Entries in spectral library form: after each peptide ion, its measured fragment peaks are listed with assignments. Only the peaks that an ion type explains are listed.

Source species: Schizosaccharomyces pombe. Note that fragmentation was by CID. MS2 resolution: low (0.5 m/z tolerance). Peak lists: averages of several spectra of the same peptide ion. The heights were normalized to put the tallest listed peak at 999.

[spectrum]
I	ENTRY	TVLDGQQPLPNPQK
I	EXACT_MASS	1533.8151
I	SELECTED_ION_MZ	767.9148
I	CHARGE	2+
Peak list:
mz:372.3 int:198 [y3]
mz:429.4 int:85 [b4]
mz:566.4 int:55 [y5-17]
mz:583.3 int:624 [y5]
mz:584.4 int:134 [y5 iso1]
mz:596.5 int:69 [b6-18]
mz:611.4 int:74 [y11^2]
mz:614.2 int:67 [b6]
mz:659.1 int:87 [y12-18^2]
mz:668.1 int:575 [y12^2]
mz:714.4 int:66 [a7]
mz:724.4 int:201 [b7-18]
mz:725.3 int:124 [b7-18 iso1]
mz:742.4 int:296 [b7]
mz:743.3 int:74 [b7 iso1]
mz:758.9 int:146 [parent-18^2]
mz:793.5 int:999 [y7]
mz:794.5 int:244 [y7 iso1]
mz:904.5 int:176 [y8-17]
mz:921.6 int:117 [y8]
mz:934.5 int:128 [b9-18]
mz:952.4 int:268 [b9]
mz:953.4 int:57 [b9 iso1]
mz:1106.6 int:184 [y10]
mz:1107.4 int:68 [y10 iso1]
mz:1146.6 int:97 [b11-17]
mz:1163.5 int:241 [b11]
mz:1164.4 int:101 [b11 iso1]
mz:1221.6 int:137 [y11]
mz:1222.6 int:82 [y11 iso1]
mz:1388.7 int:70 [b13]
Confidence: 99%